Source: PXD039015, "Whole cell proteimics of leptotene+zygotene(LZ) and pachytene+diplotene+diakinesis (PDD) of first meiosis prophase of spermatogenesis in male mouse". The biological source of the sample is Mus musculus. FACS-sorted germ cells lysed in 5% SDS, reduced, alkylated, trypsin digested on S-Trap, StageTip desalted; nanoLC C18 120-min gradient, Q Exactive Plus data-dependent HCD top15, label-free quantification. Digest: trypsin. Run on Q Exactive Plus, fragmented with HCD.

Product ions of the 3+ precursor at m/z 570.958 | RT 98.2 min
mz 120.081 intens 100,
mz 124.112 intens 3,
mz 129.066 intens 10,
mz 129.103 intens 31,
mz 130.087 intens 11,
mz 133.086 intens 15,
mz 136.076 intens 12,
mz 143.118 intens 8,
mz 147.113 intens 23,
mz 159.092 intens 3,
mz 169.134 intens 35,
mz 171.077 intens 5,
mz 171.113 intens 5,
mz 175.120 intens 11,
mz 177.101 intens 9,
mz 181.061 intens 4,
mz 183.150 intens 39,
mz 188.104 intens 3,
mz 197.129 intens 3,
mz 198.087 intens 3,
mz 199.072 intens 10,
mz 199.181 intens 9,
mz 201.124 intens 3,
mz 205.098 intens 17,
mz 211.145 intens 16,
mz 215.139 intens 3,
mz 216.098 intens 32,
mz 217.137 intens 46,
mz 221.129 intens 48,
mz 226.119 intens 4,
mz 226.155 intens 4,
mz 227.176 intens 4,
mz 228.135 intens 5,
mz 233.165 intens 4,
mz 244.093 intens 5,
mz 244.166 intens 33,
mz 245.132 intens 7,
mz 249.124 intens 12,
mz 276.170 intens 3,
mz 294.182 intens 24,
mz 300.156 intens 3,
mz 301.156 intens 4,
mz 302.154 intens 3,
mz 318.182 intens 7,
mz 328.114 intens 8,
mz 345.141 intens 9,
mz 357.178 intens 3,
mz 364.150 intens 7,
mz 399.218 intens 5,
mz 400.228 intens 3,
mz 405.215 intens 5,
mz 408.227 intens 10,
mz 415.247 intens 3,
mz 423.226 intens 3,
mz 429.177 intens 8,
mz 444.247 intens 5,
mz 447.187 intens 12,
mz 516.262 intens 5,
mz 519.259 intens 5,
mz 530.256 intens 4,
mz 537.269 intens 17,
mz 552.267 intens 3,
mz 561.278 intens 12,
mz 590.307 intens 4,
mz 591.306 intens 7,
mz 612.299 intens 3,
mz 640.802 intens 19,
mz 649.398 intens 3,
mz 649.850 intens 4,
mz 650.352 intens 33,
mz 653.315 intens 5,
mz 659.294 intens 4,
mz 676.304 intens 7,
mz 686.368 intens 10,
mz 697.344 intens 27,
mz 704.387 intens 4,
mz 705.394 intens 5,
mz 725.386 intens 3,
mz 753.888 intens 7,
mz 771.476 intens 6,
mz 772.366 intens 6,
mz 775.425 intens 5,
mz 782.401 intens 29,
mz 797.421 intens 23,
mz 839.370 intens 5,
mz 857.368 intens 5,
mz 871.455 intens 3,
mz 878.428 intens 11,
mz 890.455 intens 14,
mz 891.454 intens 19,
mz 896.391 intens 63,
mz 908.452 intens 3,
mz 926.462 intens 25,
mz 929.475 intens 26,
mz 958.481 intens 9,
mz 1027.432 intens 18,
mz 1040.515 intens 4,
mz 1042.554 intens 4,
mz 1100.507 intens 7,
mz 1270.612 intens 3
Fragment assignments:
y1 147.113
y2 294.182
y3 423.226
y4 552.267
y5 653.315
y7 878.428
y10^2 640.802
y11^2 697.344
y12^2 753.888
y13^2 782.401
b2 205.098
b3 318.182
y1-18 129.103
y1-17 130.087
y2-18 276.170
y3-18 405.215
a2 177.101
internal IMRD 516.262
F immonium 120.081
Shortlist:
1) FGIIMRDPQTEEFK 99%
Modifications: none; Intensity explained: 28%; Backbone bonds with an ion: 10 of 13; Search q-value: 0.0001; Protein match: 17S U2 SnRNP complex component HTATSF1 (Htatsf1, Q8BGC0); Species: Mus musculus; Precursor neutral mass: 1709.852 Da; Residues the ladder does not order: M5-D7, P8-Q9